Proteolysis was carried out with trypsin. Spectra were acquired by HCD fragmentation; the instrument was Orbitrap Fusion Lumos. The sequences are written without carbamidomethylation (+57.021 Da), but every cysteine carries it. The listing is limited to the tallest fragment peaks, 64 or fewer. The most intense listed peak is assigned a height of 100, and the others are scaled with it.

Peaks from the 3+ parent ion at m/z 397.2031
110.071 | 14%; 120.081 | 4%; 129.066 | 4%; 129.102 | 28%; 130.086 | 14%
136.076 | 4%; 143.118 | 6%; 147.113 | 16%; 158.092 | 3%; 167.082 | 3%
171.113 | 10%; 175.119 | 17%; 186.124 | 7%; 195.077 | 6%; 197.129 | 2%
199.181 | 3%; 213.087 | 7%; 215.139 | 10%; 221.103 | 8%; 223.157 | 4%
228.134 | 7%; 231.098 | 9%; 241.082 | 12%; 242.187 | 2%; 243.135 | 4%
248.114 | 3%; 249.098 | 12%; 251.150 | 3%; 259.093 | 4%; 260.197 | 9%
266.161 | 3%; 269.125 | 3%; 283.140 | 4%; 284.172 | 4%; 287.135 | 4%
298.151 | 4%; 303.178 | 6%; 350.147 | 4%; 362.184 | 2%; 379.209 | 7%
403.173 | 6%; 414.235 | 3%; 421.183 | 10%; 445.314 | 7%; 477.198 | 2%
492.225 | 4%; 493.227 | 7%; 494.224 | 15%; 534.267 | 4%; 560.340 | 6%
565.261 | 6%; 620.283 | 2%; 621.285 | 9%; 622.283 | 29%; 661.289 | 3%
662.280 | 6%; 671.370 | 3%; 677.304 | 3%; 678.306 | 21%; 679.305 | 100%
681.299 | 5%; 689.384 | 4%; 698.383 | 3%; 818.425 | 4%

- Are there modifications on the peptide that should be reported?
  No reportable modification.

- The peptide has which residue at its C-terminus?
  It is lysine (K).

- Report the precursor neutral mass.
  Using (m/z − 1.00728) × 3, the mass is 1188.587 Da.

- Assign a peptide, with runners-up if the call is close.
  LEEEEDGKLK
Est. probability: 0.99

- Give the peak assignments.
  129.10: y1-H2O, 147.11: y1, 130.09: y1-NH3, 215.14: a2, 260.20: y2, 445.31: y4, 560.34: y5, 243.14: b2, 689.38: y6, 818.43: y7, 671.37: y6-H2O, 242.19: y2-H2O

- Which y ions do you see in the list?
  y1, y2, y4, y5, y6 and y7.

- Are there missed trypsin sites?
  1, namely after K8.